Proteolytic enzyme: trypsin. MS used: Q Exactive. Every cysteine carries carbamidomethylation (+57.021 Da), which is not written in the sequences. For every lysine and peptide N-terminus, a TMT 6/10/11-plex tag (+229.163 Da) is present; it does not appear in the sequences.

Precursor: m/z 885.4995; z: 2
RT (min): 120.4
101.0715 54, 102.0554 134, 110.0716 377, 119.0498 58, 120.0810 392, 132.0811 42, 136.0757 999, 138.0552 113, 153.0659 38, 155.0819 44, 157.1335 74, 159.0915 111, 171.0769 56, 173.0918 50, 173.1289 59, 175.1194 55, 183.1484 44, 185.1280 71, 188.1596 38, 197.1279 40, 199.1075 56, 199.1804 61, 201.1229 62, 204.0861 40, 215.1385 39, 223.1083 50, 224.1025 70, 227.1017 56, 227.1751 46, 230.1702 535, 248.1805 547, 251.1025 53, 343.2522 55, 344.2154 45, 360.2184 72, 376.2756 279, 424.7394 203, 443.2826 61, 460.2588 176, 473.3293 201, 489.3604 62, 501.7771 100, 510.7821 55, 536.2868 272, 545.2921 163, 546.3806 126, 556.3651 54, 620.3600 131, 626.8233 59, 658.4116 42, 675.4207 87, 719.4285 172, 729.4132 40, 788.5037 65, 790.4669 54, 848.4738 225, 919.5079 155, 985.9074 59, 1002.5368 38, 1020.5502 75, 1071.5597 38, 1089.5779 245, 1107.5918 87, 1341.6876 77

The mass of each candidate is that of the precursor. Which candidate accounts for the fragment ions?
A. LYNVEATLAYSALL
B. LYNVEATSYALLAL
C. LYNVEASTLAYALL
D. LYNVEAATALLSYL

The answer is B, LYNVEATSYALLAL. Matched b and y ions per candidate: 6 for A, 8 for B, 6 for C and 5 for D.

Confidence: very strong, 99%
Marked peaks: {"102.06": "imm. E", "136.08": "imm. Y", "185.13": "y2-H2O", "230.17": "intact tag", "343.25": "b1", "620.36": "b3", "719.43": "b4", "848.47": "b5", "919.51": "b6", "1002.54": "b7-H2O", "1020.55": "b7", "1089.58": "b8-H2O", "1107.59": "b8", "1341.69": "b10"}